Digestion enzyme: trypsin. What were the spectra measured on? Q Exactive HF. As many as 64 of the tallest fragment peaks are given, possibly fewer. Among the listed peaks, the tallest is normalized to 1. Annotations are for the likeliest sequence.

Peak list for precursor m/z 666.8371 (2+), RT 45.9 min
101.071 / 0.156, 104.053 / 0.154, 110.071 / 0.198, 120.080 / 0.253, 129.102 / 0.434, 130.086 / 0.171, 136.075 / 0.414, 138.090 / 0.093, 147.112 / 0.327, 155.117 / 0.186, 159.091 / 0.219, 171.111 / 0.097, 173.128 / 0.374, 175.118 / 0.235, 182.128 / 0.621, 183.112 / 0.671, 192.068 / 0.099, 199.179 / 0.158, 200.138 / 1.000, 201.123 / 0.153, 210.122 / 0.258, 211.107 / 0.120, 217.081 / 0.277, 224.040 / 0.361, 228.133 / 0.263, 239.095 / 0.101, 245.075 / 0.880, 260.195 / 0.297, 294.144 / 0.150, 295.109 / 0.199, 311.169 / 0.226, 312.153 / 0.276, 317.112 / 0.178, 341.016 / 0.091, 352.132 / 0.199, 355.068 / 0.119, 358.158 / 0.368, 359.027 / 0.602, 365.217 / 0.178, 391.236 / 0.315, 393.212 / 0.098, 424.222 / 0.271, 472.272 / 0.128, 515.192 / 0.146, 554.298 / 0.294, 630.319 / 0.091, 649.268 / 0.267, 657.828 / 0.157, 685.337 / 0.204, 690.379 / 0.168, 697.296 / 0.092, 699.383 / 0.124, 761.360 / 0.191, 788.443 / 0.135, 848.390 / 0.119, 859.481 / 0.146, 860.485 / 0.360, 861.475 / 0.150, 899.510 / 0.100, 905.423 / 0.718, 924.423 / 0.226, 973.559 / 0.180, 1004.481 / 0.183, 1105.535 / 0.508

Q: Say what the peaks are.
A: y1 +K (147.112); y2 +L (260.195); y3 +M (391.236); y4 +Y (554.298); y5 +M (685.337); y7 +GY (905.423); y8 +V (1004.481); y9 +T (1105.535); b2 +QV (228.133); y1-H2O (129.102); y1-NH3 (130.086); b2-H2O (210.122); b2-NH3 (211.107); b3-H2O (311.169); b3-NH3 (312.153); b6-H2O (630.319); b7-H2O (761.360); b8-H2O (924.423); a1 (101.071); a2 (200.138); precursor-H2O 2+ (657.828); VT-CO internal (173.128); VT-H2O internal (183.112); VT internal (201.123); YM internal (295.109); GYM internal (352.132); GYMY internal (515.192); immonium M (104.053); immonium Y (136.075)

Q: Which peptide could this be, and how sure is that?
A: {"QVTVGYMYMLK": "99%"}

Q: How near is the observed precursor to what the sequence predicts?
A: The calculated value is m/z 666.8382, and the resulting error is -1.6 ppm.

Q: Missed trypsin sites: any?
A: No, none.

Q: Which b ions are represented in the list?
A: b2.

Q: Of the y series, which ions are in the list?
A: y1, y2, y3, y4, y5, y7, y8 and y9.